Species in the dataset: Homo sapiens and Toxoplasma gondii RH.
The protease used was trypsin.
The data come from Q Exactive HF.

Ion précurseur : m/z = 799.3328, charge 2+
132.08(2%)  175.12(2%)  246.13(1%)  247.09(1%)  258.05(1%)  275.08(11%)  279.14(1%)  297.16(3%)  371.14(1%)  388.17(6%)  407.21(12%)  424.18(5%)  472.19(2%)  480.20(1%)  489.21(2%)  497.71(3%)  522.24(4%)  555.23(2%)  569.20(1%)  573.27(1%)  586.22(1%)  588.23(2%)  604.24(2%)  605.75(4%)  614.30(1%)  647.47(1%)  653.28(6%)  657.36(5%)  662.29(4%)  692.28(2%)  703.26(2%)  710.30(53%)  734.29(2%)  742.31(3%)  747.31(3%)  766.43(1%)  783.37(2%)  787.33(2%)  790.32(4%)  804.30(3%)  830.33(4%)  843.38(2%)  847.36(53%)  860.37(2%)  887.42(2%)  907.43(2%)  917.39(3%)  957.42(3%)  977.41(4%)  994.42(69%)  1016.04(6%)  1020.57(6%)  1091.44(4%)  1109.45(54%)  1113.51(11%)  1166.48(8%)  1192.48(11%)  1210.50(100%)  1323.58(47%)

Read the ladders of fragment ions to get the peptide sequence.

In neutral form, the 2+ precursor at m/z 799.3328 has a mass of 1596.651 Da.

Series: y; read from: C-terminus; start: water plus a proton (19.018):
y1 175.12: +156.10 = R
y3 407.21: +232.09 = tentatively M + T, order unknown
y4 522.24: +115.03 = D
y5 653.28: +131.04 = M
y6 710.30: +57.02 = G
y7 847.36: +137.06 = H
y8 994.42: +147.06 = F
y9 1109.45: +115.03 = D
y10 1210.50: +101.05 = T
y11 1323.58: +113.08 = L/I
Whole peptide (MH+) minus the last y ion: 274.08 = tentatively C(+57.02) + N, order unknown

For the b series, read from the N-terminus and start from a proton (1.007):
b2 275.08: +274.07 = tentatively C(+57.02) + N, order unknown
b3 388.17: +113.09 = L/I
b4 489.21: +101.04 = T
b5 604.24: +115.03 = D

From these steps alone: (274.07 Da)LTDFHGMD(232.09 Da)R. Any L could be I.

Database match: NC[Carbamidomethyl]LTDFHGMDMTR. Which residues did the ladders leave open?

The gap of 274.07 is NC[Carbamidomethyl], calculated 274.074.
The gap of 232.09 is MT, calculated 232.088.
Peptide mass: 1596.648 Da (calculated).

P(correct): 99%
Fragment ions:
175.12 y1+
247.09 a2+
258.05 b2-NH3+
275.08 b2+
371.14 b3-NH3+
388.17 b3+
407.21 y3+
424.18 y7++
489.21 b4+
497.71 y8++
522.24 y4+
555.23 y9++
604.24 b5+
605.75 y10++
653.28 y5+
662.29 y11++
710.30 y6+
734.29 b6-NH3+
742.31 y12++
790.32 parent-H2O++
830.33 y7-NH3+
847.36 y7+
994.42 y8+
1091.44 y9-H2O+
1109.45 y9+
1210.50 y10+
1323.58 y11+